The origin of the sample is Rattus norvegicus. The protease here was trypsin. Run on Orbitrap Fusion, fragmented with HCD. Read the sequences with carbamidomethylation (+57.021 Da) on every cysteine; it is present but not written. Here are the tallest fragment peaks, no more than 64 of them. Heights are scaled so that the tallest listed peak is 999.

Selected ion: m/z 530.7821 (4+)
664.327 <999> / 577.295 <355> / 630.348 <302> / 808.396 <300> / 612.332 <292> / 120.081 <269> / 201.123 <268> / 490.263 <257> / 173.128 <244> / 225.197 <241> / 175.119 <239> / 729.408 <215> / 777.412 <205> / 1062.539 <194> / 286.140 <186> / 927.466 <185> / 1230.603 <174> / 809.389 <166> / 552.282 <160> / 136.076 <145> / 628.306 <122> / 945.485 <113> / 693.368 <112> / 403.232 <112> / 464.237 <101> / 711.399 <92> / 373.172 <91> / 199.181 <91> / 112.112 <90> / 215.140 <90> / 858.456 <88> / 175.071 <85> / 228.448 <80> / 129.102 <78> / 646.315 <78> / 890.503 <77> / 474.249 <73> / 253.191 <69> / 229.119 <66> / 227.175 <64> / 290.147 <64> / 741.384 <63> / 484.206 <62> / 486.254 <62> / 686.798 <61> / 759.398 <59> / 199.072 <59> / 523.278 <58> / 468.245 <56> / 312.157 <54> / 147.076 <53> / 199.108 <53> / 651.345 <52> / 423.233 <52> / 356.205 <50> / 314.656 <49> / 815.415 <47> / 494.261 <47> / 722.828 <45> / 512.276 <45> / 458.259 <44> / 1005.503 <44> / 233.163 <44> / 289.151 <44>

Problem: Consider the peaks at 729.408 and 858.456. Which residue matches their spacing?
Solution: Peak-to-peak difference 129.048; matches glutamate (E), residue mass 129.043.

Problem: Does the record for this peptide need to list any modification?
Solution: None to report.

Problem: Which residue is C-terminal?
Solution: Arginine, i.e. R.

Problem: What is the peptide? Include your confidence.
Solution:
1. KVETATVESIGDLLSSSIDR	0.99

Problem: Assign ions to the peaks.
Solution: 664.327 = y6; 577.295 = y5; 630.348 = b6; 612.332 = b6-H2O; 201.123 = internal-TV; 490.263 = y4; 173.128 = internal-TV-CO; 175.119 = y1; 729.408 = b7; 777.412 = y7; 1062.539 = y10; 286.140 = internal-IGD; 927.466 = b9-H2O; 1230.603 = b12; 945.485 = b9; 403.232 = y3; 464.237 = b9-H2O^2; 711.399 = b7-H2O; 373.172 = internal-SIGD; 199.181 = internal-LL-CO; 858.456 = b8; 175.071 = internal-SS; 646.315 = y6-H2O; 890.503 = y8; 229.119 = internal-VE; 227.175 = internal-LL; 290.147 = y2; 759.398 = y7-H2O; 147.076 = internal-SS-CO; 356.205 = b7-H2O^2; 494.261 = y9-H2O^2; 512.276 = b5-NH3; 458.259 = b4; 1005.503 = y9; 289.151 = y5^2

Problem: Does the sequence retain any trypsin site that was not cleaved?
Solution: 1 left uncut: after K1.